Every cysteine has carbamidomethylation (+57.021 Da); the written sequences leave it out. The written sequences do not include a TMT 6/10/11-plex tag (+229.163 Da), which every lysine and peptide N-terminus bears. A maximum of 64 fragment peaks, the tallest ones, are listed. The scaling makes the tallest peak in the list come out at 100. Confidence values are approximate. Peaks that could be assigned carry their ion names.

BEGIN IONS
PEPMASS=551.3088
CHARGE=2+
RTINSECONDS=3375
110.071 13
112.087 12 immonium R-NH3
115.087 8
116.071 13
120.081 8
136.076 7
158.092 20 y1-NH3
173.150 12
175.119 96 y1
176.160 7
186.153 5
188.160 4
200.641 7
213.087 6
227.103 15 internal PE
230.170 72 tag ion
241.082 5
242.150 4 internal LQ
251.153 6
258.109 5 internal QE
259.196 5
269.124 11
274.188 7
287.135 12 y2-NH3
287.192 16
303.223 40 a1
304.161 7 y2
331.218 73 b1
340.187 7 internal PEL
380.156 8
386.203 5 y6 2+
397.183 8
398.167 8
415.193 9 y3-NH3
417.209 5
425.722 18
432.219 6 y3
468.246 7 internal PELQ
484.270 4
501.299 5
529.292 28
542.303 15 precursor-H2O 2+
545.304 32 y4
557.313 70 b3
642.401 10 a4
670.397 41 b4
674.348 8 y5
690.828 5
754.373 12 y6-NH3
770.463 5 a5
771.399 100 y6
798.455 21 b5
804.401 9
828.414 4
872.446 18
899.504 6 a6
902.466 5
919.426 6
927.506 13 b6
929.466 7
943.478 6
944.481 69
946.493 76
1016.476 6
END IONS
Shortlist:
#1 TPELQER, confident, 99%
Modifications: only the fixed ones
Elemental formula: C44[13C]4H81N12[15N]O16
Calculated mass: 1100.6029 Da
Precursor error: +0.2 ppm
Intensity explained: 62%
Cleavages seen: 6 of 6
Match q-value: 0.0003
Neutral mass: 1100.603 Da
Residues whose order the peaks leave open: none

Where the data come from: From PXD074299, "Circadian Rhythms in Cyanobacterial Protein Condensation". The biological source of the sample is Synechococcus elongatus PCC 7942 = FACHB-805. Experimental condition: strain: PCC 7942; time: dawn; extract: insoluble pellet fraction. Peptides were generated by digestion with trypsin. Mass spectrometer Orbitrap Fusion Lumos, fragmentation HCD.